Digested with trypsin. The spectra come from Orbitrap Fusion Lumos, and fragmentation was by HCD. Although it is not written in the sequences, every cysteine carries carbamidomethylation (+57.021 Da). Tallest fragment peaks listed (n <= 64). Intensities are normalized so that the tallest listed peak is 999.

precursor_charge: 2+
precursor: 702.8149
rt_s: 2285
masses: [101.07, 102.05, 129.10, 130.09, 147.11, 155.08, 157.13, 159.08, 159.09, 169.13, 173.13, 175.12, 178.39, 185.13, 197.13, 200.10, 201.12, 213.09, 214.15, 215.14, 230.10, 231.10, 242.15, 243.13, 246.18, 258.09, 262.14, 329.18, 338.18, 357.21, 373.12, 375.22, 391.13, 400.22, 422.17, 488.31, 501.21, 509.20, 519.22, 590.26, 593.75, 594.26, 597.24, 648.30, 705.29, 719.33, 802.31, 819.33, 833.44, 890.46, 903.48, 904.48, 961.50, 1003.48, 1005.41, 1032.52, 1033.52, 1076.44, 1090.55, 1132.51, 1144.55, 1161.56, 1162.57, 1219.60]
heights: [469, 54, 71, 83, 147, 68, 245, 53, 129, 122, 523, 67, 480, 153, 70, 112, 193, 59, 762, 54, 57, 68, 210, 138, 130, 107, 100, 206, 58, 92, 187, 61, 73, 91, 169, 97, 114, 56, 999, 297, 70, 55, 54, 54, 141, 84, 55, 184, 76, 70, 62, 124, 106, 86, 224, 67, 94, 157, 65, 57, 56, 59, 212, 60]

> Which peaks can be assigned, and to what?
{"y1 +K": 147.11, "y2 +D": 262.14, "y3 +C": 422.17, "y4 +P": 519.22, "y5 +A": 590.26, "y6 +D": 705.29, "y7 +N": 819.33, "y8 +W": 1005.41, "y9 +A": 1076.44, "b2 +SL": 201.12, "b3 +Q": 329.18, "b4 +A": 400.22, "y1-H2O": 129.10, "y1-NH3": 130.09, "y4-H2O": 501.21, "y7-NH3": 802.31, "y10-H2O(2+)": 593.75, "a2": 173.13, "internal-QA": 200.10, "internal-LQ-CO": 214.15, "internal-PC-CO": 230.10, "internal-LQ": 242.15, "internal-PC": 258.09, "internal-PCD": 373.12, "immonium Q": 101.07, "immonium W": 159.09}

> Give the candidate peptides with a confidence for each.
SLQAWNDAPCDK
Certainty: 99%